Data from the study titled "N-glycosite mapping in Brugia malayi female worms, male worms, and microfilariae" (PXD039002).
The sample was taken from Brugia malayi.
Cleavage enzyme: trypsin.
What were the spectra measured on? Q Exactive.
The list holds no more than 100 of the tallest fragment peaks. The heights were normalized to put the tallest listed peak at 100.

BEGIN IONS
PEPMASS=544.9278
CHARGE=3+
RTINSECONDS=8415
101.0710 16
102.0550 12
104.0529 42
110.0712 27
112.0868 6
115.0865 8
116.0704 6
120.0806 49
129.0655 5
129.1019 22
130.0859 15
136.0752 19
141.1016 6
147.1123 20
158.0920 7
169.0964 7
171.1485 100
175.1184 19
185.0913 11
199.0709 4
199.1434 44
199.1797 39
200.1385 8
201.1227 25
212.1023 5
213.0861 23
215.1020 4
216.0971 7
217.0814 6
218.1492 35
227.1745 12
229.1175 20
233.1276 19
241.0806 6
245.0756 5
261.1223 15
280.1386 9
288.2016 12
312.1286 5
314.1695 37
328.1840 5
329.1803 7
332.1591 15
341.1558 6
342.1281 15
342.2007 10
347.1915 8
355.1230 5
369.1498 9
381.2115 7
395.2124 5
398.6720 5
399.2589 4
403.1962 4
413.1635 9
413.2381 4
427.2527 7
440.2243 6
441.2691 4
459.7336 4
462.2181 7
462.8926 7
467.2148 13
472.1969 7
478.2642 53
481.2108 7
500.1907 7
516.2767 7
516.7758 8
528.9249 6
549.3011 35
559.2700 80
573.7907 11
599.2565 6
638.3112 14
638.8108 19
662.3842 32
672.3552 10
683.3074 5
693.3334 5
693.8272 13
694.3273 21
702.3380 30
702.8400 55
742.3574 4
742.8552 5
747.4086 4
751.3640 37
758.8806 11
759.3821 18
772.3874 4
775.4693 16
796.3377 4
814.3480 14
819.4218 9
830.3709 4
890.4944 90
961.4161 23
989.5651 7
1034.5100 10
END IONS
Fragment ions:
| m/z | ion |
|---|---|
| 147.1123 | y(1) |
| 218.1492 | y(2) |
| 347.1915 | y(3) |
| 462.2181 | y(4) |
| 559.2700 | y(5) |
| 280.1386 | y(5) 2+ |
| 672.3552 | y(6) |
| 819.4218 | y(7) |
| 1034.5100 | y(9) |
| 751.3640 | y(14) 2+ |
| 500.1907 | b(5) |
| 599.2565 | b(6) |
| 814.3480 | b(8) |
| 961.4161 | b(9) |
| 481.2108 | b(9) 2+ |
| 129.1019 | y(1)-H2O |
| 130.0859 | y(1)-NH3 |
| 200.1385 | y(2)-H2O |
| 201.1227 | y(2)-NH3 |
| 329.1803 | y(3)-H2O |
| 742.3574 | y(14)-H2O 2+ |
| 742.8552 | y(14)-NH3 2+ |
| 796.3377 | b(8)-H2O |
| 398.6720 | b(8)-H2O 2+ |
| 472.1969 | a(5) |
| 312.1286 | internal-SSH |
| 342.1281 | internal-PDE |
| 369.1498 | internal-GSSH |
| 413.1635 | internal-PDEA |
| 101.0710 | immonium Q |
| 102.0550 | immonium E |
| 104.0529 | immonium M |
| 110.0712 | immonium H |
| 120.0806 | immonium F |
Sequence: MGSSHVSQFLPDEAK (very strong, 99%)
Formula: C70H109N19O24S
Theoretical neutral mass: 1631.7614 Da
Share of listed intensity explained: 35%
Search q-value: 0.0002
Further peaks fit a co-eluting peptide: VVDLLAPYAK, charge 2, m/z 544.82; its peaks: b(2) 199.1434, b(3) 314.1695, y(3) 381.2115, b(4) 427.2527, y(4) 478.2642, y(5) 549.3011, y(6) 662.3842, y(7) 775.4693, y(8) 890.4944, y(9) 989.5651